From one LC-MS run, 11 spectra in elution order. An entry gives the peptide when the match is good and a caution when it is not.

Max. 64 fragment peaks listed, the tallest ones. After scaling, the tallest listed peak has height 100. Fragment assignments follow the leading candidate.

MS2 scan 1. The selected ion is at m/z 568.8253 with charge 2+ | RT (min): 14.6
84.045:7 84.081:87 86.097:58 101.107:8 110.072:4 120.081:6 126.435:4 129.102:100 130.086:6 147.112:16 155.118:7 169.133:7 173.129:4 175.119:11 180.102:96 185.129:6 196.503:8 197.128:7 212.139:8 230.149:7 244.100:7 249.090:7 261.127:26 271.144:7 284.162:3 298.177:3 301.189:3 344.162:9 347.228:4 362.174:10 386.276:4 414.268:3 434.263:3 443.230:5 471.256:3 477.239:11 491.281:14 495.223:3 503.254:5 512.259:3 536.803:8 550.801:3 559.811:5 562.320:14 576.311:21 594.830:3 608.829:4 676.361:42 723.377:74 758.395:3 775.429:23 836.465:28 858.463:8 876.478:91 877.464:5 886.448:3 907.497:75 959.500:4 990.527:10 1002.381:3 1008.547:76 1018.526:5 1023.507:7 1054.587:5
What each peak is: 84.08 (immonium K-NH3) | 86.10 (immonium L/I) | 101.11 (a1) | 120.08 (immonium F) | 175.12 (y1) | 212.14 (b2-H2O) | 230.15 (b2) | 284.16 (b3-NH3) | 301.19 (b3) | 386.28 (a4) | 414.27 (b4) | 477.24 (y4) | 559.81 (precursor-H2O²⁺) | 576.31 (y5) | 723.38 (y6) | 836.47 (y7) | 858.46 (b8-NH3) | 907.50 (y8) | 990.53 (y9-H2O) | 1008.55 (y9)
Proposed peptides: {"KTAIFVNTSR": "very high"}
Formula: C50H85N15O15
Error: +1.0 ppm
Backbone bonds with an ion: 7 of 9
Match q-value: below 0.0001
Further peaks fit a co-eluting peptide: IM(ox)TVNAGSTVK, 2+, precursor 568.80. Ions: 147.11 (y1) | 261.13 (b2) | 347.23 (y3) | 362.17 (b3) | 434.26 (y4) | 491.28 (y5) | 562.32 (y6) | 676.36 (y7) | 775.43 (y8) | 876.48 (y9) | 1023.51 (y10)

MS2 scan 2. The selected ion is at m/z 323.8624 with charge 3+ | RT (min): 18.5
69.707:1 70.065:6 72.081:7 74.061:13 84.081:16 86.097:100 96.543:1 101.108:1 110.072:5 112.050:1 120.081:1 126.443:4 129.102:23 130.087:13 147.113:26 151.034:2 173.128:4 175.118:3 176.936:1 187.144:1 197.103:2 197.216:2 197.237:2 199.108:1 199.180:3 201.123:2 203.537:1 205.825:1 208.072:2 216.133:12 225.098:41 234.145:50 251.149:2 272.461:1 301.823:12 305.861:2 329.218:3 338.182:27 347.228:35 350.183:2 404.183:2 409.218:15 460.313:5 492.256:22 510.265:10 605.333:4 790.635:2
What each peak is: 74.06 (y1²⁺) | 84.08 (immonium K-NH3) | 86.10 (immonium L/I) | 101.11 (immonium K) | 110.07 (immonium H) | 129.10 (y1-H2O) | 130.09 (y1-NH3) | 147.11 (y1) | 173.13 (LS-CO internal) | 197.10 (a2) | 201.12 (LS internal) | 216.13 (y2-H2O) | 225.10 (b2) | 234.15 (y2) | 251.15 (HI internal) | 329.22 (y3-H2O) | 338.18 (b3) | 347.23 (y3) | 409.22 (b4) | 460.31 (y4) | 492.26 (b5-H2O) | 510.27 (b5) | 605.33 (b6-H2O)
Proposed peptides: {"SHIATLLSK": "very high"}
Formula: C43H76N12O13
Error: -0.1 ppm
Backbone bonds with an ion: 7 of 8
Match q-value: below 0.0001

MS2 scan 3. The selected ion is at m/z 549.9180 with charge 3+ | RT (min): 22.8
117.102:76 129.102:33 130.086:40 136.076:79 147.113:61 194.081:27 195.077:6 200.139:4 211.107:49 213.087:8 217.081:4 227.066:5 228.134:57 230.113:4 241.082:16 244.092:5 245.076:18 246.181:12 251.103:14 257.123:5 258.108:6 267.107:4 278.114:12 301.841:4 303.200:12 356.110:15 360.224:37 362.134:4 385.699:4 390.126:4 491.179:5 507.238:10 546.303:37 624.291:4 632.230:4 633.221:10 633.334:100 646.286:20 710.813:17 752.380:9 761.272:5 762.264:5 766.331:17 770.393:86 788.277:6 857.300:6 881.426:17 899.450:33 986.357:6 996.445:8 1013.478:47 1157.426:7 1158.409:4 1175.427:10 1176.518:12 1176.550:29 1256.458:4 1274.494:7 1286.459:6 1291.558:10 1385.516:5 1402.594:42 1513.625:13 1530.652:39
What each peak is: 129.10 (y1-H2O) | 130.09 (y1-NH3) | 136.08 (immonium Y) | 147.11 (y1) | 200.14 (a2) | 211.11 (b2-NH3) | 217.08 (ED-CO internal) | 227.07 (ED-H2O internal) | 228.13 (b2) | 230.11 (QE-CO internal) | 244.09 (NE internal) | 245.08 (ED internal) | 246.18 (y2) | 258.11 (QE internal) | 267.11 (EH internal) | 278.11 (YN internal) | 303.20 (y3) | 360.22 (y4) | 385.70 (y7²⁺) | 507.24 (y9²⁺) | 546.30 (y5) | 633.33 (y6) | 646.29 (y11²⁺) | 710.81 (y12²⁺) | 752.38 (y7-H2O) | 766.33 (y13-NH3²⁺) | 770.39 (y7) | 881.43 (y8-H2O) | 996.45 (y9-NH3) | 1013.48 (y9) | 1176.55 (y10) | 1291.56 (y11) | 1402.59 (y12-H2O) | 1530.65 (y13-H2O)
Proposed peptides: {"VQEDYNEHSWGGVK": "very high"}
Formula: C72H102N20O25
Error: -0.2 ppm
Backbone bonds with an ion: 11 of 13
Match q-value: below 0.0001

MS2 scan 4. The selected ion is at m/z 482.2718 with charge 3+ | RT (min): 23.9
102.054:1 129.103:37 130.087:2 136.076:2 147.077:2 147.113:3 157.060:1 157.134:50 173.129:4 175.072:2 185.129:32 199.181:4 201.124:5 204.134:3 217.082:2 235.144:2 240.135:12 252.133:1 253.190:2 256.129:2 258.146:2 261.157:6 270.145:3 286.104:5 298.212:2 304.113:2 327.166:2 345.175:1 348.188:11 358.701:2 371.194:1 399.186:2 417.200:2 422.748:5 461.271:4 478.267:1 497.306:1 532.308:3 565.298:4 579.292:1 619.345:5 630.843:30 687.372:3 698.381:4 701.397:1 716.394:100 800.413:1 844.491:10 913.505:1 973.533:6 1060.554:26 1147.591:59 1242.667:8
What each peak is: 102.05 (immonium E) | 129.10 (y1-H2O) | 130.09 (y1-NH3) | 147.08 (SS-CO internal) | 147.11 (y1) | 157.06 (SS-H2O internal) | 157.13 (a2) | 173.13 (LS-CO internal) | 175.07 (SS internal) | 185.13 (b2) | 201.12 (LS internal) | 204.13 (y2) | 217.08 (SE internal) | 256.13 (PSA internal) | 258.15 (y6-NH3²⁺) | 261.16 (y3) | 286.10 (SSE-H2O internal) | 298.21 (b3) | 304.11 (SSE internal) | 327.17 (SEK-H2O internal) | 345.18 (SEK internal) | 348.19 (y4) | 358.70 (y8²⁺) | 417.20 (LSSE internal) | 422.75 (y9²⁺) | 461.27 (y5) | 478.27 (y10-H2O²⁺) | 532.31 (y6) | 565.30 (y12-H2O²⁺) | 619.35 (y7) | 630.84 (y13²⁺) | 698.38 (y8-H2O) | 716.39 (y8) | 844.49 (y9) | 913.51 (b9) | 973.53 (y10) | 1060.55 (y11) | 1147.59 (y12) | 1242.67 (y13-H2O)
Proposed peptides: {"ALLSSEKPSALSGGK": "very high"}
Formula: C62H109N17O22
Error: +0.2 ppm
Backbone bonds with an ion: 13 of 14
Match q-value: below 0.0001

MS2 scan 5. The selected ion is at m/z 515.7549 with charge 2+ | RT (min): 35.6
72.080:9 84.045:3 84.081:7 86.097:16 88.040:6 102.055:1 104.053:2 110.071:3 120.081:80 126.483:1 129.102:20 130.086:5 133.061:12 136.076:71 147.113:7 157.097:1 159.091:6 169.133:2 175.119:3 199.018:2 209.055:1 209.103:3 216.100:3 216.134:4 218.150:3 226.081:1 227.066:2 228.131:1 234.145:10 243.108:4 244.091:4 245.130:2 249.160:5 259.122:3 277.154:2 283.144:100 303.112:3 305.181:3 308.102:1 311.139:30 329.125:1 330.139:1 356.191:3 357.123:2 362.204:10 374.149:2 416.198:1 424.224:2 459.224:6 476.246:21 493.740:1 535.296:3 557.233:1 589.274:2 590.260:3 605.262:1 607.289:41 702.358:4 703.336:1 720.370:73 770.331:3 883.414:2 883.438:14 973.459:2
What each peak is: 84.08 (immonium K-NH3) | 86.10 (immonium L/I) | 104.05 (immonium M) | 120.08 (immonium F) | 129.10 (y1-H2O) | 130.09 (y1-NH3) | 136.08 (immonium Y) | 147.11 (y1) | 216.10 (GAS internal) | 216.13 (y2-H2O) | 234.15 (y2) | 243.11 (NGA internal) | 245.13 (LM internal) | 249.16 (YL-CO internal) | 277.15 (YL internal) | 283.14 (a2) | 303.11 (MNG internal) | 305.18 (y3) | 311.14 (b2) | 330.14 (NGAS internal) | 362.20 (y4) | 374.15 (MNGA internal) | 416.20 (LMNG internal) | 424.22 (b3) | 459.22 (y5-NH3) | 476.25 (y5) | 589.27 (y6-H2O) | 590.26 (y6-NH3) | 607.29 (y6) | 702.36 (y7-H2O) | 720.37 (y7) | 883.44 (y8)
Proposed peptides: {"FYLMNGASK": "very high"}
Formula: C47H71N11O13S
Error: -0.1 ppm
Backbone bonds with an ion: 8 of 8
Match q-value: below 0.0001

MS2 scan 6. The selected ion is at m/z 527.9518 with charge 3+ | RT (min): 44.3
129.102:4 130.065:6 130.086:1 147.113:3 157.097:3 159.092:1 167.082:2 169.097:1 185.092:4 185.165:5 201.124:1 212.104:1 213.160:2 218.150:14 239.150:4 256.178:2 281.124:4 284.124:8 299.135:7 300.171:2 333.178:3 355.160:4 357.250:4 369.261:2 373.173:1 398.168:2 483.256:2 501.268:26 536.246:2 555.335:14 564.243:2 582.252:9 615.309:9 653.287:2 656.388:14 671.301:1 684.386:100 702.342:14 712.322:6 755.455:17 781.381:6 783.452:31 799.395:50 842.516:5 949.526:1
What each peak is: 129.10 (y1-H2O) | 130.09 (y1-NH3) | 147.11 (y1) | 157.10 (PS-CO internal) | 159.09 (immonium W) | 167.08 (PS-H2O internal) | 169.10 (PA internal) | 185.09 (PS internal) | 201.12 (y2-NH3) | 212.10 (NP internal) | 218.15 (y2) | 239.15 (b2-NH3) | 256.18 (b2) | 281.12 (PSN-H2O internal) | 284.12 (PAD internal) | 299.14 (PSN internal) | 300.17 (LW internal) | 333.18 (y3) | 355.16 (PADA internal) | 369.26 (b3) | 398.17 (NPAD internal) | 483.26 (y5-H2O) | 501.27 (y5) | 555.34 (b4) | 582.25 (PSNPAD internal) | 615.31 (y6) | 656.39 (a5) | 684.39 (b5) | 702.34 (y7) | 755.46 (a6) | 781.38 (y8-H2O) | 783.45 (b6) | 799.40 (y8) | 949.53 (b8-H2O)
Proposed peptides: {"VRLWEVPSNPADAK": "very high"}
Formula: C71H112N20O21
Error: +1.6 ppm
Backbone bonds with an ion: 11 of 13
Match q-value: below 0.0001

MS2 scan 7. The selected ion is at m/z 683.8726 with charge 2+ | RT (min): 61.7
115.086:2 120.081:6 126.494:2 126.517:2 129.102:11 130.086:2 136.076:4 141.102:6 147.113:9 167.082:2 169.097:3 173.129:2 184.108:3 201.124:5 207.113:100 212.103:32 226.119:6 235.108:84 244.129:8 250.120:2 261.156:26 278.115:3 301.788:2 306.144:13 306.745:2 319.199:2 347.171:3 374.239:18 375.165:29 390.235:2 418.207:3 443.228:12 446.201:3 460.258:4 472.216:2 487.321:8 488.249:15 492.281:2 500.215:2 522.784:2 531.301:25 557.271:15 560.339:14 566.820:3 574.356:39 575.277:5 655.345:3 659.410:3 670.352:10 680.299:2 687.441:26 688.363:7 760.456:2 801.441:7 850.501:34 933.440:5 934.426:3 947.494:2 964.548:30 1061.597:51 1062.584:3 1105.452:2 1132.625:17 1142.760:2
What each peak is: 120.08 (immonium F) | 129.10 (y1-H2O) | 130.09 (y1-NH3) | 136.08 (immonium Y) | 141.10 (AP-CO internal) | 147.11 (y1) | 169.10 (AP internal) | 173.13 (IS-CO internal) | 184.11 (PN-CO internal) | 201.12 (IS internal) | 207.11 (a2) | 212.10 (PN internal) | 235.11 (b2) | 244.13 (y2-NH3) | 250.12 (NY-CO internal) | 261.16 (y2) | 278.12 (NY internal) | 306.14 (b3) | 374.24 (y3) | 375.17 (PNY internal) | 446.20 (APNY internal) | 487.32 (y4) | 488.25 (PNYI internal) | 500.22 (b5-NH3) | 522.78 (y9-NH3²⁺) | 531.30 (y9²⁺) | 566.82 (y10²⁺) | 574.36 (y5) | 575.28 (PNYIS internal) | 680.30 (b6) | 687.44 (y6) | 688.36 (PNYISI internal) | 850.50 (y7) | 964.55 (y8) | 1061.60 (y9) | 1132.63 (y10)
Proposed peptides: {"SFAPNYISIINK": "very high"}
Formula: C64H99N15O18
Error: +1.0 ppm
Backbone bonds with an ion: 10 of 11
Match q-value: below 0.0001
Further peaks fit a co-eluting peptide: KYYTVYDLGADTVGIATAK, 3+, precursor 683.69. Ions: 319.20 (y3) | 390.24 (y4) | 560.34 (y6) | 655.35 (b5) | 659.41 (y7) | 760.46 (y8)

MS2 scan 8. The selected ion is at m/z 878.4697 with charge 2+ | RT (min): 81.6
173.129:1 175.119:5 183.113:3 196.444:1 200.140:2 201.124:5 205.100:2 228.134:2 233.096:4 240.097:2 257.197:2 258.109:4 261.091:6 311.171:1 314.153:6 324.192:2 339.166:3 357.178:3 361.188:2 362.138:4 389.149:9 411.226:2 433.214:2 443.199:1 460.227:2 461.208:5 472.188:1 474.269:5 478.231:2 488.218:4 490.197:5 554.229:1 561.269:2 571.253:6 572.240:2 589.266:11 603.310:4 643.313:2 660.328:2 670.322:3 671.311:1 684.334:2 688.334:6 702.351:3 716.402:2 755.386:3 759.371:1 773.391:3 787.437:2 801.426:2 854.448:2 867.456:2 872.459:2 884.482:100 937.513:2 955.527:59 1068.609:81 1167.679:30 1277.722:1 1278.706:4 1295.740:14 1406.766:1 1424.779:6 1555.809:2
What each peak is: 173.13 (a2) | 175.12 (y1) | 183.11 (b2-H2O) | 200.14 (QV-CO internal) | 201.12 (b2) | 205.10 (TM-CO internal) | 228.13 (QV internal) | 233.10 (TM internal) | 240.10 (EQ-H2O internal) | 258.11 (EQ internal) | 261.09 (ME internal) | 314.15 (b3-H2O) | 339.17 (EQV-H2O internal) | 357.18 (EQV internal) | 361.19 (y3) | 362.14 (TME internal) | 389.15 (MEQ internal) | 411.23 (PAIE internal) | 433.21 (a4) | 443.20 (b4-H2O) | 461.21 (b4) | 474.27 (y4) | 488.22 (MEQV internal) | 490.20 (TMEQ internal) | 561.27 (a5) | 571.25 (b5-H2O) | 572.24 (b5-NH3) | 589.27 (b5) | 603.31 (y5) | 670.32 (b6-H2O) | 671.31 (b6-NH3) | 688.33 (b6) | 716.40 (y6) | 787.44 (y7) | 801.43 (b7) | 854.45 (b8-H2O) | 867.46 (y8-NH3) | 872.46 (b8) | 884.48 (y8) | 937.51 (y9-H2O) | 955.53 (y9) | 1068.61 (y10) | 1167.68 (y11) | 1277.72 (y12-H2O) | 1278.71 (y12-NH3) | 1295.74 (y12) | 1406.77 (y13-H2O) | 1424.78 (y13) | 1555.81 (y14)
Proposed peptides: {"VTMEQVLAPAIELGER": "very high"}
Formula: C76H130N20O25S
Error: +0.7 ppm
Backbone bonds with an ion: 13 of 15
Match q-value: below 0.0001

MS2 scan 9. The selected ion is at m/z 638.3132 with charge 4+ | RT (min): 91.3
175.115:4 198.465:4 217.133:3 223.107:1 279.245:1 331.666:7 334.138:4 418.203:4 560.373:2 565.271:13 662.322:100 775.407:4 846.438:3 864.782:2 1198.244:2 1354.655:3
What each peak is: 331.67 (y5²⁺) | 418.20 (y3) | 565.27 (y4) | 662.32 (y5) | 775.41 (y6) | 846.44 (y7)
Proposed peptides: {"ASSGLDVLC(cam)HALESYTAIPFNER": "low"}

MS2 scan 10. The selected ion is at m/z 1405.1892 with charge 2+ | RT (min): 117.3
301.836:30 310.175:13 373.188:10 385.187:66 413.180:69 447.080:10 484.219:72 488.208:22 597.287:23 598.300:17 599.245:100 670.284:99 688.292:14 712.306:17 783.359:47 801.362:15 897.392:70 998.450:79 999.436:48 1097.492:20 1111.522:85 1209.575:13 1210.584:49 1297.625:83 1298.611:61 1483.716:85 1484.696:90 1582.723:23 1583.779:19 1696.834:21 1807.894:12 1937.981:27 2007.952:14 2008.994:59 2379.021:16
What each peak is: 310.18 (y2) | 373.19 (VWS internal) | 413.18 (b4-H2O) | 484.22 (b5-H2O) | 597.29 (y5) | 599.25 (b6-H2O) | 670.28 (b7-H2O) | 688.29 (b7) | 712.31 (y6) | 783.36 (b8-H2O) | 897.39 (y8) | 1097.49 (b11-NH3) | 1111.52 (y10) | 1210.58 (y11) | 1297.63 (y12) | 2008.99 (y18)
Proposed peptides: {"EPGFADAIANQLVWSVITGQDSAEYK": "high"}
Formula: C126H189N31O42
Error: +1.1 ppm
Backbone bonds with an ion: 9 of 25
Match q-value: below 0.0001

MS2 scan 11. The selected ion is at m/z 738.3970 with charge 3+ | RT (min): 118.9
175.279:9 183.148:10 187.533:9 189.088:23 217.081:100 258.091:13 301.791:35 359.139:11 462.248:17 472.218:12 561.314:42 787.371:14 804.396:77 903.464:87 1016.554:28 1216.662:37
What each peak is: 189.09 (a2) | 217.08 (b2) | 258.09 (PC(cam) internal) | 462.25 (y4) | 472.22 (LPC(cam)T internal) | 561.31 (y5) | 787.37 (y7-NH3) | 804.40 (y7) | 903.46 (y8) | 1016.55 (y9) | 1216.66 (y11)
Proposed peptides: {"SEVPLPC(cam)TISLIVNEVVMGR": "high"}
Formula: C96H165N25O30S2
Error: +4.3 ppm
Backbone bonds with an ion: 7 of 19
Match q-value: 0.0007

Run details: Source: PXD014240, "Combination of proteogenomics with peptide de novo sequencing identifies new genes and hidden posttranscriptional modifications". The sample analysed here came from Sordaria macrospora. Conditions of this sample: strain: R19027 (wild type); genotype: wild type; genome: PRJNA391581; material: mycelium; time: 7 days; medium: BMM liquid medium; method: trypsin digestion, pH 8. Digestion enzyme: trypsin.